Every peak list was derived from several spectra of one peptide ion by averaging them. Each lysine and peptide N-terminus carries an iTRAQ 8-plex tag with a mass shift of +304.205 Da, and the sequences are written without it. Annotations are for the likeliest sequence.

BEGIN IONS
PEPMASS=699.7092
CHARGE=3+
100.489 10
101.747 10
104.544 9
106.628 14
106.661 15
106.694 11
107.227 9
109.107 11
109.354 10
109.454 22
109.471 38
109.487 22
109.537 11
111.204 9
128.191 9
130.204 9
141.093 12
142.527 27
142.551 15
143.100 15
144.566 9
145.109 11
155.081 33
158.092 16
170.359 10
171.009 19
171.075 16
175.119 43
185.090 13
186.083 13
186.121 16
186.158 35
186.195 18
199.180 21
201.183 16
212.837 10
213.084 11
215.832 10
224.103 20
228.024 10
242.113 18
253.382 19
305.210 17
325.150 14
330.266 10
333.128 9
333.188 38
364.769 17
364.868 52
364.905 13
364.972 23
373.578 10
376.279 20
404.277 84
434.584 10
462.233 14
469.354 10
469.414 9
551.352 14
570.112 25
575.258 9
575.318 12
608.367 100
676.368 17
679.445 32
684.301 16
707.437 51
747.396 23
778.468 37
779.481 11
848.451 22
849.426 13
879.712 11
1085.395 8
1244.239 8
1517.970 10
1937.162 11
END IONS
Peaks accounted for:
- 608.367: b3
- 404.277: b1
- 707.437: b4
- 175.119: y1
- 333.188: y3
- 778.468: b5
- 679.445: a4
- 747.396: y7
- 848.451: y8
- 376.279: a1
- 224.103: internal PGS-H2O
- 242.113: internal PGS
- 305.210: cleaved tag
- 676.368: y6
- 158.092: y1-NH3
- 462.233: y4
- 551.352: b2
- 575.318: y5
- 779.481: b5 isotope
Proposed peptide: VFGVAPGSTETATLEASR (prob. 0.99)
PTMs: only the fixed ones; Molecular formula: C84[13C]7H149N24[15N]O31; Explained intensity: 40%; Backbone bonds with an ion: 12 of 17; Organism: Arabidopsis thaliana

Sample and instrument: This sample is of Arabidopsis thaliana origin. Peptide fragmentation: HCD.